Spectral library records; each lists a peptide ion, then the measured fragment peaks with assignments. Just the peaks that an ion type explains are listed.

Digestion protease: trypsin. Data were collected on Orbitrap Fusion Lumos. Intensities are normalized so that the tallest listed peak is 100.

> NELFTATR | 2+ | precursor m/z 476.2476
216.1026	46	a2
244.0989	50	b2
276.1640	6	y2
298.1736	6	y5^2+
330.1649	4	y3-17
347.1984	16	y3
357.1804	23	b3
448.2628	42	y4
577.3055	6	y5-18
578.2877	3	y5-17
595.3073	100	y5
708.3806	71	y6
Assignment confidence: 0.99